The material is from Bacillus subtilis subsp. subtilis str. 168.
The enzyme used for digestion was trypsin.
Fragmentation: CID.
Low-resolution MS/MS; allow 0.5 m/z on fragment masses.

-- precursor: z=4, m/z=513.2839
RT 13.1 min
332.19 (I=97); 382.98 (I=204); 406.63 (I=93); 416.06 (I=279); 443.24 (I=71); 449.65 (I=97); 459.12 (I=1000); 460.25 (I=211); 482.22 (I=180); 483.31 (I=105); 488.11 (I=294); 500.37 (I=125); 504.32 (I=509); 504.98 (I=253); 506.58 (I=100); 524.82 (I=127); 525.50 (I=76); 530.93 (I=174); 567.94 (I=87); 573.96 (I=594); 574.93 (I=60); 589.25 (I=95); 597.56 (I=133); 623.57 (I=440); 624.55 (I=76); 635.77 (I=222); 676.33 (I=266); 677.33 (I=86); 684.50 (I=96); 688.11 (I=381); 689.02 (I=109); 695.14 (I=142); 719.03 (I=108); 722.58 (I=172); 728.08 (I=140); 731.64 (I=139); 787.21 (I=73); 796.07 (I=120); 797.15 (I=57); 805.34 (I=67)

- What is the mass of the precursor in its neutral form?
  2049.106 Da, where the mass equals 4 times (m/z − 1.00728).

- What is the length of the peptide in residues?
  Peptide length = 18 residues.

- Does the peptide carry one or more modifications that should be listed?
  None.

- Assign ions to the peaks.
  332.19 y3+; 589.25 y5+; 676.33 y6+; 805.34 y7+; 684.50 y12++; 728.08 y13++; 623.57 b11++; 688.11 b12++; 459.12 b12+++; 731.64 b13++; 796.07 b14++; 443.24 y4-NH3+; 722.58 b13-H2O++; 573.96 b10++ or b15+++; 677.33 y6+ M+1

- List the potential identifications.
  NRVILSHRAVVESEQANK
Confidence: 99%

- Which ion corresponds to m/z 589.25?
  Peak at m/z 589.25, assigned y5+: the last 5 residues (EQANK), charge 1+.

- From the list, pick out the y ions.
  y3, y5, y6, y7, y12 and y13.

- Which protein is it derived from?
  Small ribosomal subunit protein bS1 homolog (ypfD, P38494), residues 160 to 177.

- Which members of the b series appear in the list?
  b11, b12, b13 and b14.